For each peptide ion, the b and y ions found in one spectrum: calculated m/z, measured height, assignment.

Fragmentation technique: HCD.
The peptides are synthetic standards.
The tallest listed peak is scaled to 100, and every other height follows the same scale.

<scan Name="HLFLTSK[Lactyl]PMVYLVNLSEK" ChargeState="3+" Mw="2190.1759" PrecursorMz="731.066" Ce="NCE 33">
<mz>147.113 251.150 276.155 363.187 398.219 450.253 476.271 498.779 511.303 564.299 590.314 612.350 689.383 699.382 802.467 899.499 965.530 1064.599 1127.592 1195.639 1226.660 1292.692</mz>
<intensity>28.1 58.5 7.9 30.6 30.2 8.4 22.0 40.4 33.9 7.9 40.2 38.5 80.0 35.1 59.8 78.5 100.0 47.3 26.9 18.1 9.1 62.5</intensity>
<ion>"y1" "b2" "y2" "y3" "b3" "b7^2" "y4" "b8^2" "b4" "b9^2" "y5" "b5" "y6" "b6" "y7" "b7" "y8" "y9" "b9" "y10" "b10" "y11"</ion>
</scan>

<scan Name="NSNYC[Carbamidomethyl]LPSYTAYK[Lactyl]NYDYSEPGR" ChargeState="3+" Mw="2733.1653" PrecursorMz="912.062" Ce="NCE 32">
<mz>175.119 202.082 232.140 316.125 329.193 412.183 458.236 479.188 545.268 650.794 708.331 818.368 823.358 986.421 991.942 1100.464 1300.580 1463.644 1534.681 1635.729 1798.792</mz>
<intensity>20.6 26.0 2.3 7.8 100.0 1.4 16.8 20.3 21.6 2.7 43.2 0.4 33.1 20.7 10.1 47.5 11.9 20.8 0.9 1.3 1.2</intensity>
<ion>"y1" "b2" "y2" "b3" "y3" "y7^2" "y4" "b4" "y5" "y10^2" "y6" "y13^2" "y7" "y8" "y16^2" "y9" "y10" "y11" "y12" "y13" "y14"</ion>
</scan>

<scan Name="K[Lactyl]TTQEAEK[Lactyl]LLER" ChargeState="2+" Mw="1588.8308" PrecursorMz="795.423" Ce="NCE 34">
<mz>175.119 302.171 304.162 403.219 417.246 530.330 730.446 859.488 930.525 1059.568 1187.627 1288.674 1389.722</mz>
<intensity>72.0 43.2 17.7 15.4 21.9 25.2 29.8 38.6 79.8 76.5 36.3 100.0 33.0</intensity>
<ion>"y1" "b2" "y2" "b3" "y3" "y4" "y5" "y6" "y7" "y8" "y9" "y10" "y11"</ion>
</scan>

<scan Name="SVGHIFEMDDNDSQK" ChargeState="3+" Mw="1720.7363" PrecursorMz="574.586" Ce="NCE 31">
<mz>138.089 147.113 187.108 244.129 275.171 296.140 362.203 381.188 451.215 477.230 494.272 541.209 591.273 623.264 641.341 706.300 768.325 770.383 821.327 901.424 952.368 1081.410 1228.479</mz>
<intensity>4.7 100.0 22.8 7.4 26.3 8.0 35.2 42.3 6.6 33.1 51.6 2.1 54.2 0.8 27.9 54.1 3.1 89.2 75.2 9.4 22.9 1.9 2.8</intensity>
<ion>"y2^2" "y1" "b2" "b3" "y2" "y5^2" "y3" "b4" "b8^2" "y4" "b5" "y9^2" "y5" "b11^2" "b6" "y6" "y13^2" "b7" "y7" "b8" "y8" "y9" "y10"</ion>
</scan>

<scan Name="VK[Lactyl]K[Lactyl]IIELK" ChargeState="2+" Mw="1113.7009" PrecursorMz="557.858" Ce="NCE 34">
<mz>147.113 260.197 300.192 389.239 500.308 502.324 508.324 613.392 615.408 726.476 815.524 855.519 1015.640</mz>
<intensity>29.7 38.2 35.1 17.9 31.5 25.5 29.2 10.3 29.2 3.1 100.0 1.8 35.0</intensity>
<ion>"y1" "y2" "b2" "y3" "b3" "y4" "y7^2" "b4" "y5" "b5" "y6" "b6" "y7"</ion>
</scan>

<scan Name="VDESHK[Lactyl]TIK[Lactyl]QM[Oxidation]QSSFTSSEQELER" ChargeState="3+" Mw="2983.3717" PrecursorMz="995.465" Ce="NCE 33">
<mz>175.119 304.162 417.246 546.288 568.236 655.833 674.347 768.352 803.389 869.400 890.421 977.453 982.484 1078.501 1182.600 1225.570 1310.659 1312.602 1399.634 1457.694 1527.692</mz>
<intensity>41.3 9.7 20.6 14.1 9.7 9.7 24.2 36.1 7.3 38.5 39.1 70.7 45.5 100.0 49.5 46.9 25.8 64.4 59.9 10.7 21.8</intensity>
<ion>"y1" "y2" "y3" "y4" "b5" "b10^2" "y5" "b6" "y6" "b7" "y7" "y8" "b8" "y9" "b9" "y10" "b10" "y11" "y12" "b11" "y13"</ion>
</scan>

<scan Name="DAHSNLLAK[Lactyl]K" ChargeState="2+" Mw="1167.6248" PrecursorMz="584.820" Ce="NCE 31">
<mz>147.113 187.071 324.130 347.229 411.162 418.266 491.788 525.205 527.306 531.350 638.289 644.434 751.373 758.477 822.410 845.509 982.568 1022.527</mz>
<intensity>75.0 2.4 33.7 26.7 9.9 27.2 100.0 15.5 19.6 13.9 17.5 9.9 13.9 21.1 20.1 40.7 2.8 2.0</intensity>
<ion>"y1" "b2" "b3" "y2" "b4" "y3" "y8^2" "b5" "y9^2" "y4" "b6" "y5" "b7" "y6" "b8" "y7" "y8" "b9"</ion>
</scan>